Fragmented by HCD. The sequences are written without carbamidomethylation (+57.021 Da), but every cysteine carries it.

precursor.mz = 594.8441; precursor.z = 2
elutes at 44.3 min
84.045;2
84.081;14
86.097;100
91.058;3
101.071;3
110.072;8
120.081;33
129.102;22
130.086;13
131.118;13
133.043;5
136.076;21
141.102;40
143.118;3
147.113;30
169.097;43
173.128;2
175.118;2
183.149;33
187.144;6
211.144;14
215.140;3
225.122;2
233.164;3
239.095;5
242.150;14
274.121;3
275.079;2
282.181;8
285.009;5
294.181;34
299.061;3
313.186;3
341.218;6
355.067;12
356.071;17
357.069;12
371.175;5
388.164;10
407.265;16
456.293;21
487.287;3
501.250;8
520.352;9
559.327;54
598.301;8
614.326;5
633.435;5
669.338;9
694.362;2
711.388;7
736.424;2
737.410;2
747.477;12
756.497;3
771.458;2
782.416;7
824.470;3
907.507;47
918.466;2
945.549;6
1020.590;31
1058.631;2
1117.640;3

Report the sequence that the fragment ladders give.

Charge 2+ and m/z 594.8441 put the neutral mass of the precursor at 1187.674 Da.

y series, reading in from the C-terminus, initial value water plus a proton (19.018):
y1 147.113: +128.095 = K
y2 294.181: +147.068 = F
y3 407.265: +113.084 = L/I
y4 520.352: +113.087 = L/I
y5 633.435: +113.083 = L/I
y6 747.477: +114.042 = N
y7 907.507: +160.030 = C(+57.02)
y8 1020.590: +113.083 = L/I
y9 1117.640: +97.050 = P
Beyond the last y ion, up to the whole peptide (MH+): 71.04 = A

b ladder (N-terminus first), start = proton (1.007):
b2 169.097: +168.090 = possibly A + P
b3 282.181: +113.084 = L/I
b(n) 669.338: +387.157 = an open gap
b(n) 782.416: +113.078 = L/I
End of the b ladder to MH+ - H2O: 388.25 = an open gap

Peptide match APLCNLLLFK; calc. mass 1187.674 Da. These steps cannot tell L from I.

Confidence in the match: firm
Assigned peaks: 84.081 K-NH3 immonium | 86.097 L/I immonium | 120.081 F immonium | 129.102 y1-H2O | 130.086 y1-NH3 | 133.043 C(cam) immonium | 141.102 a2 | 147.113 y1 | 169.097 b2 | 183.149 internal-PL-CO | 211.144 internal-PL | 274.121 internal-LC | 275.079 internal-CN | 282.181 b3 | 294.181 y2 | 341.218 internal-NLL | 371.175 internal-PLC | 388.164 internal-LCN | 407.265 y3 | 501.250 internal-LCNL | 520.352 y4 | 559.327 y9++ | 598.301 internal-PLCNL | 633.435 y5 | 669.338 b6 | 711.388 internal-PLCNLL | 747.477 y6 | 782.416 b7 | 907.507 y7 | 1020.590 y8 | 1117.640 y9